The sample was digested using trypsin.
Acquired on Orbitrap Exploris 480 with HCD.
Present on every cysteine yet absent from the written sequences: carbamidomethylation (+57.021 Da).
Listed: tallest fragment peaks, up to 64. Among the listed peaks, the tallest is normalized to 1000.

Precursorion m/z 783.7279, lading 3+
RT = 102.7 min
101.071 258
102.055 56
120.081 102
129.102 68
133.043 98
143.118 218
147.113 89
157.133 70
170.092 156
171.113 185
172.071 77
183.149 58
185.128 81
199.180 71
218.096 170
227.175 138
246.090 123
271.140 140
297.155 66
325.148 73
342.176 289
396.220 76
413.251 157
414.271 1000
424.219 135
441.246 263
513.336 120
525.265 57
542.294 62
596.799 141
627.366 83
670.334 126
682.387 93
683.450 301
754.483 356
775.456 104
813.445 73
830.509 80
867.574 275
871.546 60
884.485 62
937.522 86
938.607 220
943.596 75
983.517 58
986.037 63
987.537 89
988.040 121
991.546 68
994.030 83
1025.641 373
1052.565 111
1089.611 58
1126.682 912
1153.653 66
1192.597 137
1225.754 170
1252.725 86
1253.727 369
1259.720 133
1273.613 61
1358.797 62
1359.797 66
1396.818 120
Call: NMETGEQ(+0.98)SLVSAEELIQTLKK
Probability: 70%
Other possibilities: none in contention
Fragment matches: Q immonium = 101.071; E immonium = 102.055; y1-H2O = 129.102; y1 = 147.113; a2 = 218.096; b2 = 246.090; y17 2+ = 937.522; y18 2+ = 988.040; y19 2+ = 1052.565; y11 = 1259.720; y12 = 1358.797; y12 iso1 = 1359.797